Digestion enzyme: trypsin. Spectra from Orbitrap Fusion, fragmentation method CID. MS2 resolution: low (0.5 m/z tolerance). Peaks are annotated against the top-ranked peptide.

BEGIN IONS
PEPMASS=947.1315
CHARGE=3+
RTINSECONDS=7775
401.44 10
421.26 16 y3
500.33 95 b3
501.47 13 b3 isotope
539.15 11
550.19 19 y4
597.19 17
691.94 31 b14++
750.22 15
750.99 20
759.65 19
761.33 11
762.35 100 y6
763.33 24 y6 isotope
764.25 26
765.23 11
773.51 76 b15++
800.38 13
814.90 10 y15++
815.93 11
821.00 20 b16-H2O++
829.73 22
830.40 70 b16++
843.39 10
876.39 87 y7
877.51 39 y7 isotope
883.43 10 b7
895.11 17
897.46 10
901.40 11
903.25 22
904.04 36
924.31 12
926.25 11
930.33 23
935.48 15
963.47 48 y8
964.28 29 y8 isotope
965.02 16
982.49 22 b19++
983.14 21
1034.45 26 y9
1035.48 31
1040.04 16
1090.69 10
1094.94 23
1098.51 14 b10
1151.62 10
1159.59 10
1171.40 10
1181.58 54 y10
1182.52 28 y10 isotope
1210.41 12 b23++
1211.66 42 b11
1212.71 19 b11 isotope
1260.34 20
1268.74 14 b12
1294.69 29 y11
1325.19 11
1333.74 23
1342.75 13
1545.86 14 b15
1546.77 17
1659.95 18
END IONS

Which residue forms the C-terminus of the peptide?
Arginine, written R.

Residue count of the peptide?
26 residues in total.

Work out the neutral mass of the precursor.
2838.373 Da, calculated as (m/z − 1.00728) × 3.

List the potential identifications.
[+229.1629]-NGVPDGNGGTIGGGYIFASNPDEVFR
Confidence: 0.99

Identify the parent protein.
Heat shock protein 40 (PAPYR_1855, A0ABQ8USC3), residues 74 to 99.

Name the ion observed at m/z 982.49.
Ion: b19++. m/z: 982.49. Corresponds to the first 19 residues (NGVPDGNGGTIGGGYIFAS), charge 2+.